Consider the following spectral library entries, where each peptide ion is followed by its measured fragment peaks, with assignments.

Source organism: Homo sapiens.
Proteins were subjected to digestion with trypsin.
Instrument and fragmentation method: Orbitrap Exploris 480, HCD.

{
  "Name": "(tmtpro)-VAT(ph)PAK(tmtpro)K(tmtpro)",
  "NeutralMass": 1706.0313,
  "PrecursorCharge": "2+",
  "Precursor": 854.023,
  "mzs": [230.170, 232.178, 233.180, 305.214, 376.288, 388.288, 404.283, 451.320, 475.319, 526.359, 558.357, 567.879, 576.367, 588.882, 601.401, 603.396, 655.410, 726.450, 747.506, 755.476, 755.941, 791.037, 796.031, 804.939, 805.033, 814.040, 822.547, 883.622, 890.579, 891.574, 894.587, 895.585, 896.593, 954.663, 1003.629, 1033.695, 1045.651, 1050.688, 1051.711, 1134.746, 1144.728, 1158.749, 1162.749, 1176.758, 1189.754, 1205.785, 1215.767, 1223.790, 1288.789, 1304.863, 1376.880, 1379.905, 1447.925, 1448.925, 1451.934, 1453.944, 1465.937, 1466.934, 1469.949, 1471.955, 1476.926, 1477.922, 1482.945, 1546.906],
  "intensities": [16, 4, 7, 20, 14, 10, 36, 19, 16, 18, 70, 3, 10, 3, 4, 7, 3, 3, 3, 2, 4, 4, 4, 8, 100, 57, 3, 15, 2, 9, 4, 5, 5, 3, 3, 3, 3, 3, 71, 11, 3, 4, 4, 5, 3, 17, 3, 6, 3, 3, 3, 6, 18, 32, 20, 24, 5, 10, 5, 8, 2, 3, 3, 4],
  "label": ["", "", "", "whole tag", "a1", "", "b1", "y1", "b2", "y4++", "b3-H3PO4", "y5-H3PO4++", "", "", "internal-PAK(tmtpro)", "y6-H3PO4++", "b4-H3PO4", "b5-H3PO4", "", "", "", "", "", "", "parent-H3PO4++", "", "", "y2", "", "", "", "", "", "y3", "", "y4-H2O", "", "", "y4", "y5-H3PO4", "", "b6-H3PO4", "", "", "", "y6-H3PO4", "", "", "", "", "", "", "", "", "", "", "", "", "", "", "", "", "", ""]
}
ID confidence: 99%

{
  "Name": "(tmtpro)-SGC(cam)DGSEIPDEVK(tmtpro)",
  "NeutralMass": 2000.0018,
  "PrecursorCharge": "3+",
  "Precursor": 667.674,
  "mzs": [110.071, 136.076, 159.076, 171.077, 173.128, 175.119, 185.092, 189.087, 199.071, 201.124, 213.087, 217.081, 230.170, 232.177, 233.180, 305.214, 316.151, 323.226, 331.196, 342.130, 368.712, 375.720, 388.287, 392.247, 404.283, 406.262, 451.319, 461.266, 463.283, 479.279, 507.310, 508.344, 548.373, 550.389, 552.372, 562.314, 580.325, 595.375, 603.379, 609.299, 621.389, 651.399, 679.391, 719.367, 724.329, 736.415, 750.431, 781.348, 794.455, 819.454, 823.469, 837.463, 850.370, 868.376, 891.510, 920.522, 934.483, 952.493, 953.503, 969.428, 997.420, 1065.573, 1110.506, 1124.592],
  "intensities": [41, 12, 6, 6, 15, 9, 5, 7, 8, 11, 9, 7, 21, 6, 12, 33, 7, 11, 10, 11, 9, 9, 27, 11, 6, 8, 100, 6, 6, 9, 14, 7, 7, 12, 21, 17, 65, 9, 8, 6, 15, 14, 53, 6, 12, 28, 40, 8, 8, 35, 7, 39, 12, 7, 30, 10, 7, 11, 11, 7, 33, 8, 6, 6],
  "label": ["", "", "", "", "", "", "", "", "", "", "", "", "", "", "", "whole tag", "", "", "", "internal-PDE", "", "", "", "b1", "", "", "y1", "", "", "", "", "", "", "y2", "", "", "", "", "", "b3", "", "", "", "", "b4", "", "", "b5", "y4", "", "", "", "b6-H2O", "b6", "y5", "", "", "", "", "a7", "b7", "", "b8", ""]
}
ID confidence: 99%

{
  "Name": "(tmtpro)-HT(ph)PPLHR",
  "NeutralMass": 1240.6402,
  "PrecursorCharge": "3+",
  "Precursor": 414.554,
  "mzs": [110.071, 112.087, 120.918, 125.617, 125.942, 153.103, 154.027, 158.093, 175.119, 181.097, 207.643, 208.108, 221.641, 249.161, 252.146, 261.661, 263.159, 295.152, 297.186, 297.688, 305.214, 307.189, 310.186, 311.685, 312.179, 334.050, 344.977, 351.707, 356.795, 365.229, 365.730, 374.736, 381.896, 396.617, 420.235, 425.262, 433.273, 442.273, 471.284, 492.770, 522.314, 525.309, 569.320, 570.316, 575.335, 593.357, 602.343, 619.368, 686.370, 702.406, 730.400, 817.919, 832.489],
  "intensities": [55, 7, 3, 3, 4, 8, 4, 4, 38, 7, 40, 8, 15, 10, 5, 8, 31, 6, 4, 29, 18, 4, 22, 7, 6, 4, 12, 8, 4, 5, 57, 13, 20, 4, 5, 15, 7, 38, 5, 4, 100, 32, 8, 8, 10, 4, 7, 35, 4, 7, 7, 5, 4],
  "label": ["imm. H", "imm. R-NH3", "", "", "", "", "", "y1-NH3", "y1", "", "", "", "b1++", "", "", "y4++", "b2-H3PO4++", "y2-NH3", "", "", "whole tag", "", "y5++", "b3-H3PO4++", "y2", "", "", "y6-H3PO4++", "", "", "", "", "parent-H3PO4+++", "", "", "y3", "", "b1", "", "", "y4", "b2-H3PO4", "", "", "", "", "y5-NH3", "y5", "", "y6-H3PO4", "", "", ""]
}
ID confidence: 99%

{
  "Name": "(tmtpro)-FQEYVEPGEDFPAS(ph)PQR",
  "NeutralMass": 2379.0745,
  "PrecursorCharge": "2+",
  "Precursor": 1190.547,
  "mzs": [110.071, 120.081, 136.076, 138.055, 168.066, 175.119, 181.097, 185.092, 186.076, 195.113, 199.108, 204.087, 226.119, 230.170, 233.181, 241.082, 259.092, 274.093, 278.114, 295.141, 305.214, 323.171, 383.204, 388.289, 400.230, 424.287, 451.319, 452.283, 469.251, 577.324, 580.340, 594.335, 620.323, 632.387, 637.341, 681.388, 691.359, 709.384, 733.417, 745.476, 768.389, 784.410, 802.423, 844.450, 872.448, 882.390, 931.543, 971.522, 1100.558, 1133.050, 1141.558, 1142.061, 1151.058, 1164.537, 1182.553, 1183.557, 1200.570, 1281.544, 1311.591, 1312.605, 1499.704, 1574.739, 2122.989, 2127.993],
  "intensities": [12, 16, 17, 80, 32, 41, 14, 10, 20, 11, 13, 47, 17, 24, 10, 13, 14, 13, 10, 10, 41, 10, 16, 10, 84, 15, 36, 55, 17, 11, 38, 16, 25, 19, 33, 12, 11, 65, 27, 18, 10, 100, 13, 15, 53, 11, 10, 30, 48, 11, 16, 78, 27, 11, 58, 63, 15, 11, 13, 26, 15, 19, 16, 14],
  "label": ["", "imm. F", "imm. Y", "", "", "y1", "", "", "", "", "", "", "internal-PQ", "", "", "", "", "", "", "", "whole tag", "", "y3-NH3", "", "y3", "a1", "", "b1", "y4-H3PO4", "", "b2", "", "", "", "y6-H3PO4", "a3", "", "b3", "", "", "", "y7-H3PO4", "", "a4", "b4", "y7", "", "b5", "b6", "", "parent-H3PO4++", "", "", "", "y11-H3PO4", "y11-H3PO4 iso1", "", "", "y12-H3PO4", "", "", "", "", ""]
}
ID confidence: 99%